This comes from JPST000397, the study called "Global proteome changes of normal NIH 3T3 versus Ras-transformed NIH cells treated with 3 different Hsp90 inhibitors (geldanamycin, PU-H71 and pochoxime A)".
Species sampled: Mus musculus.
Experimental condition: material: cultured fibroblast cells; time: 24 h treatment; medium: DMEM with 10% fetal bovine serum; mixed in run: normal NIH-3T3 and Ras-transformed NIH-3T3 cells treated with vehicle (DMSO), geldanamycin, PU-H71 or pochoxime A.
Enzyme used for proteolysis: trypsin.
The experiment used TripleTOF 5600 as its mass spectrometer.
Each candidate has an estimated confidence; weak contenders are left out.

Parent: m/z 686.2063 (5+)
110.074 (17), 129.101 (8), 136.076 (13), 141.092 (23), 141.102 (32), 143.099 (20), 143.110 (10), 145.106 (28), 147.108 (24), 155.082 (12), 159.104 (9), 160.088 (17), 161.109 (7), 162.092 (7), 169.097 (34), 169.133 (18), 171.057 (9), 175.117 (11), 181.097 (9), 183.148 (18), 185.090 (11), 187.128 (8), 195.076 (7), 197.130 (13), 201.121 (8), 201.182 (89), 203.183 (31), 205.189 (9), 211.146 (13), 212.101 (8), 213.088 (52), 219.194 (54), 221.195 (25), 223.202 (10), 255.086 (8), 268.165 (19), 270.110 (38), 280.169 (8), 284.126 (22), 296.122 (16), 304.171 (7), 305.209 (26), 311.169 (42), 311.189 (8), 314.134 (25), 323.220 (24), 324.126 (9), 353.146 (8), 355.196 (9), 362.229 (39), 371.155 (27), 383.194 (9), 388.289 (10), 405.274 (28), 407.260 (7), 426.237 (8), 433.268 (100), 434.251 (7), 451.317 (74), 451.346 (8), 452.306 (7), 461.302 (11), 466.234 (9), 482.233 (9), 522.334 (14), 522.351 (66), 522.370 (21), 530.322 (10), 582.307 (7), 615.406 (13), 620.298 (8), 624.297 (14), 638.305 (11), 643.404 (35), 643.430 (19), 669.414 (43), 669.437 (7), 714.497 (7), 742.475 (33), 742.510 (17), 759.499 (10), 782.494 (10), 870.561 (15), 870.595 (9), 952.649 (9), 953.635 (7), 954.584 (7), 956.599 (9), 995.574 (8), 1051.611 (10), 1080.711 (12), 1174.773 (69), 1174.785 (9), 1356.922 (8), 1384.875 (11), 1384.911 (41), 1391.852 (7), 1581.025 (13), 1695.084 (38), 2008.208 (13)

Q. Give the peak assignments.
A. y1 +K(itraq8) 451.317, y2 +A 522.351, y3 +F 669.414, y4 +I 782.494, y7 +GPD 1051.611, b1 +(itraq8)-G 362.229, b2 +A 433.268, b3 +P 530.322, b4 +L 643.404, b5 +V 742.475, b6 +K(itraq8) 1174.773, b8 +PL 1384.911, b10 +PV 1581.025, b11 +N 1695.084, b14 +PTD 2008.208, a2 405.274, a4 615.406, a8 1356.922, int. PAV 268.165, int. GPD 270.110, int. DPA 284.126, int. PTD-H2O 296.122, int. PVN 311.169, int. PTD 314.134, int. VTGP 355.196, int. TGPD 371.155, int. DPAV 383.194, int. PLPV 407.260, int. PVNPTD 624.297, int. PLVK(itraq8) 742.510, int. PLVK(itraq8)PL 952.649, tag ion 305.209

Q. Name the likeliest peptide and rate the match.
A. (itraq8)-GAPLVK(itraq8)PLPVNPTDPAVTGPDIFAK(itraq8)
Certainty: confident

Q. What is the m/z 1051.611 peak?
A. You are looking at y7 at m/z 1051.611, which corresponds to the last 7 residues (GPDIFAK), charge 1+.

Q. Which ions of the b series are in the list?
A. b1, b2, b3, b4, b5, b6, b8, b10, b11 and b14.

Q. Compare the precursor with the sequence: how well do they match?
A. The error is -3.0 ppm relative to the theoretical m/z of 686.2084.